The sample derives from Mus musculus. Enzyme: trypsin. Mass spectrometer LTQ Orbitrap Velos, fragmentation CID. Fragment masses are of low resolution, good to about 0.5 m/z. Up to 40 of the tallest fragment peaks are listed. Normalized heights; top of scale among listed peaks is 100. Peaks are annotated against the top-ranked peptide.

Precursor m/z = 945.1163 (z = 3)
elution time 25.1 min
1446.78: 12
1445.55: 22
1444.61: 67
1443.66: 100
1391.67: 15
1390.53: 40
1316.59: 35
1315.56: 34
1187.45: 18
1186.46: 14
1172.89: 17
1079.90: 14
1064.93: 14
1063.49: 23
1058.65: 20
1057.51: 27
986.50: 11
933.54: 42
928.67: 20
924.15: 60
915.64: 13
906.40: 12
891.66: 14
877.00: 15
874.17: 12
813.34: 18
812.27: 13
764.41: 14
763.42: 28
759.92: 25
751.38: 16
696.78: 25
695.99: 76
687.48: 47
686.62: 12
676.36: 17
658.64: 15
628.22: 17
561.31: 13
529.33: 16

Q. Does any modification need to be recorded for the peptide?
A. Yes, namely a TMT 6/10/11-plex tag on the N-terminus, N-ethylmaleimide on C5 and a TMT 6/10/11-plex tag on K21.

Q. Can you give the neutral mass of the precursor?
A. Neutral mass = 3 × (m/z − 1.00728) = 2832.327 Da.

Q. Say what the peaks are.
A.
b7++: 529.33
y3: 561.31
y4: 676.36
b4: 687.48
y11++: 695.99
y12++: 759.92
y5: 763.42
y5 isotope: 764.41
b13-H2O++: 877.00
y15++: 924.15
b6: 986.50
b7: 1057.51
b7 isotope: 1058.65
y8: 1063.49
y17-H2O++: 1064.93
b17++: 1079.90
b19++: 1172.89
b8: 1186.46
b9: 1315.56
b9 isotope: 1316.59
y11: 1390.53
y11 isotope: 1391.67
b10: 1443.66
b10 isotope: 1444.61

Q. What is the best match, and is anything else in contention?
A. (+229.16)-EQSIC(+125.05)AAEEQPTEDGQSDANK(+229.16)
P(correct): 0.99
Other contenders: none in contention

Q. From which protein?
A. Translocation protein SEC63 homolog (Sec63, Q8VHE0), residues 486 to 506.